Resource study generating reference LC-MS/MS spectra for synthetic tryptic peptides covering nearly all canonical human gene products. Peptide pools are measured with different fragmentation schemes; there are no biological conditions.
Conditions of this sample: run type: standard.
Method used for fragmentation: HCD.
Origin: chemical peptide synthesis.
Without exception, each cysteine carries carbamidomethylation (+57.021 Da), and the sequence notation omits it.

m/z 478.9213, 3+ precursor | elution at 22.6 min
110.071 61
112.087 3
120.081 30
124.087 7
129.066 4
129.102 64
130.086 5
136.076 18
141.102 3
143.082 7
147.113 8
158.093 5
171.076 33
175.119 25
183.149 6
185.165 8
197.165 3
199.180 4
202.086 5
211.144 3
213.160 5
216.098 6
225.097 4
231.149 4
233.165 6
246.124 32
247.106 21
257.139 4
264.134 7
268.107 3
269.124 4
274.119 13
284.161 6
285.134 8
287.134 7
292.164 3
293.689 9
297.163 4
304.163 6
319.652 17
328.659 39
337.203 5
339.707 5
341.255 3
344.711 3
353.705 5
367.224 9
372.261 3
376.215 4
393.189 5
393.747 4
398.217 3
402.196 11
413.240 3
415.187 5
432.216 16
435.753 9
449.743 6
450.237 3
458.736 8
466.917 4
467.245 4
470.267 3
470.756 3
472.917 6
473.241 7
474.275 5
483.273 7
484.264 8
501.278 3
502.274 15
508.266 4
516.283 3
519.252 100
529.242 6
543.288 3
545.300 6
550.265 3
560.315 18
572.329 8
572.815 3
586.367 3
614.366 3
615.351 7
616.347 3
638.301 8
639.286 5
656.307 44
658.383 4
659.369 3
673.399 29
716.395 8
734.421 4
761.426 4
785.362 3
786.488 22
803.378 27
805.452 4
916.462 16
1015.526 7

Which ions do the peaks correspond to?
175.119 -> y1 | 304.163 -> y2 | 432.216 -> y3 | 519.252 -> y4 | 656.307 -> y5 | 328.659 -> y5++ | 803.378 -> y6 | 402.196 -> y6++ | 916.462 -> y7 | 458.736 -> y7++ | 1015.526 -> y8 | 508.266 -> y8++ | 502.274 -> b8++ | 158.093 -> y1-NH3 | 287.134 -> y2-NH3 | 415.187 -> y3-NH3 | 638.301 -> y5-H2O | 639.286 -> y5-NH3 | 319.652 -> y5-H2O++ | 785.362 -> y6-H2O | 393.189 -> y6-H2O++ | 274.119 -> b2-H2O | 501.278 -> b4-H2O | 614.366 -> b5-H2O | 615.351 -> b5-NH3 | 761.426 -> b6-H2O | 449.743 -> b7-H2O++ | 450.237 -> b7-NH3++ | 264.134 -> a2 | 472.917 -> parent-H2O+++ | 473.241 -> parent-NH3+++ | 185.165 -> internal VL-CO | 213.160 -> internal VL | 216.098 -> internal SQ | 225.097 -> internal HS | 257.139 -> internal FH-CO | 285.134 -> internal FH | 292.164 -> internal YK | 341.255 -> internal KVL | 398.217 -> internal LFH | 110.071 -> Imm-H | 112.087 -> Imm-R-NH3 | 120.081 -> Imm-F | 136.076 -> Imm-Y

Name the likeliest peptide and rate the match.
1. QYKVLFHSQER (almost certain, 99%)

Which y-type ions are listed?
y1, y2, y3, y4, y5, y6, y7 and y8.